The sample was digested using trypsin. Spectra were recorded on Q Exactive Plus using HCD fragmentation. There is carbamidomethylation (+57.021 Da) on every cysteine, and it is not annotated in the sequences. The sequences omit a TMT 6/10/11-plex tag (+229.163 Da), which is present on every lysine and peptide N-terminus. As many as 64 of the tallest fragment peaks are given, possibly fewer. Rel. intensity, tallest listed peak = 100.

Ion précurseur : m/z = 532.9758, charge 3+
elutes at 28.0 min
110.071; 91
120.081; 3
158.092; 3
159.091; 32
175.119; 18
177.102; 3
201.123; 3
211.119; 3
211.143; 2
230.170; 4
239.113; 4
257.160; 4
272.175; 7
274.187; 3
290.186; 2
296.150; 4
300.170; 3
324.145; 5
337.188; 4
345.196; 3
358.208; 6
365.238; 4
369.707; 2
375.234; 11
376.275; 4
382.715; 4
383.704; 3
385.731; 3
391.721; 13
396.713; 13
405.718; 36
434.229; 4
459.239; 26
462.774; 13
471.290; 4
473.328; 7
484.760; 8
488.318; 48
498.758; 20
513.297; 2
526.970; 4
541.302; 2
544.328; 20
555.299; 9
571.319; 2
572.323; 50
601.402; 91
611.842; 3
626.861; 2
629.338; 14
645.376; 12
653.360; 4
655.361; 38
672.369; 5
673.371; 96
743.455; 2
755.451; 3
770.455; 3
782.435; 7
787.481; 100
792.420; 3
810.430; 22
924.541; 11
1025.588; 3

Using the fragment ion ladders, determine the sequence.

In neutral form, the 3+ precursor at m/z 532.9758 has a mass of 1595.906 Da.

We read the y series from the C-terminus, starting from water plus a proton (19.018):
y1 175.119: +156.101 = R
y2 274.187: +99.068 = V
y3 375.234: +101.047 = T
y4 488.318: +113.084 = L/I
y5 601.402: +113.084 = L/I
y6 787.481: +186.079 = W
y7 924.541: +137.060 = H
y8 1025.588: +101.047 = T
Subtract the last y ion from the whole peptide (MH+): 571.32 = a gap (could be R + W, after taking off the terminal +229.16, in either order)

For the b series, read from the N-terminus and start from a proton (1.007):
b1 345.196: +344.189 = perhaps D, after taking off the terminal +229.16
b? 459.239: +114.043 = perhaps N, or G + G
b? 572.323: +113.084 = L/I
b? 673.371: +101.048 = T
b? 810.430: +137.059 = H

Together the steps give <gap 344.189><gap 114.043>LTHWLLTVR, with each open stretch written as its mass. I and L are not distinguished.

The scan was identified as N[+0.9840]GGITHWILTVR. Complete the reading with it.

344.189 = [+229.1629]-N[+0.9840] (calculated 344.190)
114.043 = GG (calculated 114.043)
Peptide mass: 1595.899 Da (calculated).

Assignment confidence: 90%
Annotation: y1 +R at 175.119; y2 +V at 274.187; y3 +T at 375.234; y4 +L at 488.318; y5 +I at 601.402; y6 +W at 787.481; y7 +H at 924.541; y7²⁺ at 462.774; y8 +T at 1025.588; y8²⁺ at 513.297; y11²⁺ +GGI at 626.861; b1 +N[+0.9840] at 345.196; b3 +GG at 459.239; b4 +I at 572.323; b5 +T at 673.371; b6 +H at 810.430; b6²⁺ at 405.718; b7²⁺ +W at 498.758; b8²⁺ +I at 555.299; b9²⁺ +L at 611.842; y1-NH3 at 158.092; y2-NH3 at 257.160; y3-NH3 at 358.208; y4-NH3 at 471.290; y6-NH3 at 770.455; y6-NH3²⁺ at 385.731; b5-H2O at 655.361; b6-H2O at 792.420; b6-H2O²⁺ at 396.713; b10-H2O²⁺ at 653.360; a4 at 544.328; a5 at 645.376; a6 at 782.435; precursor-H2O³⁺ at 526.970; int. TV at 201.123; int. TH-CO at 211.119; int. TH at 239.113; int. WI-CO at 272.175; int. HW-CO at 296.150; int. WI at 300.170; int. HW at 324.145; imm H at 110.071; imm W at 159.091; intact tag at 230.170